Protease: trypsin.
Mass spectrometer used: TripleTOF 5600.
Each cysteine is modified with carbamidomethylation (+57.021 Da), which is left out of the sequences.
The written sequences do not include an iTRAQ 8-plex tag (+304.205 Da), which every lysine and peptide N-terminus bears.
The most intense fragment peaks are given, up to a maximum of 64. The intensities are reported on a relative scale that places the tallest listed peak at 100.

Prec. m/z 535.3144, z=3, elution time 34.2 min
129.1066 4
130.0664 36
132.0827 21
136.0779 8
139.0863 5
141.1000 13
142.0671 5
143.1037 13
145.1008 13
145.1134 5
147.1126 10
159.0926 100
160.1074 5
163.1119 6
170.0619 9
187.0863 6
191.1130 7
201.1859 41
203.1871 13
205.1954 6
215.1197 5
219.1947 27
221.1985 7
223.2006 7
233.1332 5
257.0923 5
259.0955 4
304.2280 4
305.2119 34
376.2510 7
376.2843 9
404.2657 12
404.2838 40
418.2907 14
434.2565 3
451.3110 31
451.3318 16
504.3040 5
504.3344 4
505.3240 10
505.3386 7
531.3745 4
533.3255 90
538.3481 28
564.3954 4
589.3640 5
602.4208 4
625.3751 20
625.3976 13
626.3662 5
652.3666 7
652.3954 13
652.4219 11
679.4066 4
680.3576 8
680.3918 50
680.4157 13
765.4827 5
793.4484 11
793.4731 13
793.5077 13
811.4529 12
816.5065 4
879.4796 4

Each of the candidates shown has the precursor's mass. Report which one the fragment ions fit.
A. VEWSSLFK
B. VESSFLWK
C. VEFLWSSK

Answer: C

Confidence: 99%
Matched peaks: y_1 at 451.3110, y_2 at 538.3481, y_3 at 625.3751, y_4 at 811.4529, b_1 at 404.2838, b_2 at 533.3255, b_3 at 680.3918, b_4 at 793.4731, y_4-H2O at 793.4484, a_1 at 376.2843, a_2 at 505.3240, a_3 at 652.3954, a_4 at 765.4827, immonium W at 159.0926, cleaved tag at 305.2119